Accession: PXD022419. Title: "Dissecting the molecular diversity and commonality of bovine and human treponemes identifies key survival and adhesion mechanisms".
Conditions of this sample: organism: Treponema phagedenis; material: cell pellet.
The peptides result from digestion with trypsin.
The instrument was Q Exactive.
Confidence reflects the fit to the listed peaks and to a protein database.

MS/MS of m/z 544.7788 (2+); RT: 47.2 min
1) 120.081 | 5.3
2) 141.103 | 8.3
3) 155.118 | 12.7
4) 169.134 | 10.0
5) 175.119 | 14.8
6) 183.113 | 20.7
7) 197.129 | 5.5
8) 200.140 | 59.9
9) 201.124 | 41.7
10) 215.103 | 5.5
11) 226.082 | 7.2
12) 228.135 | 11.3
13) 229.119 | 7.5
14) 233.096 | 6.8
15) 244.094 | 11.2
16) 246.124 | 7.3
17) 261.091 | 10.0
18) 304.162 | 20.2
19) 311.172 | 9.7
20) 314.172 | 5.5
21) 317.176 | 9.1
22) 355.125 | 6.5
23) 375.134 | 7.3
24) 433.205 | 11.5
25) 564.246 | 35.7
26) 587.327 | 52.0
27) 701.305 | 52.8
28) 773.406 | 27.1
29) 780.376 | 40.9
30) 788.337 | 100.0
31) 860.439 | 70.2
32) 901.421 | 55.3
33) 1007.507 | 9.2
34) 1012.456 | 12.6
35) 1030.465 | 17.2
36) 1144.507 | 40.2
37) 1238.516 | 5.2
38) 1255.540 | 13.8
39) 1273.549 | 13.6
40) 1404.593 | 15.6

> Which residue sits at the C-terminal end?
Arginine, written R.

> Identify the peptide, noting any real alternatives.
DISWGNQIR
Assignment confidence: secure

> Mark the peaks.
175.119 → y1
201.124 → a2
229.119 → b2
587.327 → y5
773.406 → y6
860.439 → y7
Looks chimeric with: NLMENELSHMEER (3+), giving b2 228.135, y2 304.162, y3 433.205, y4 564.246, y5 701.305, y6 788.337, y7 901.421, y8 1030.465, y9 1144.507, y10 1273.549, y11 1404.593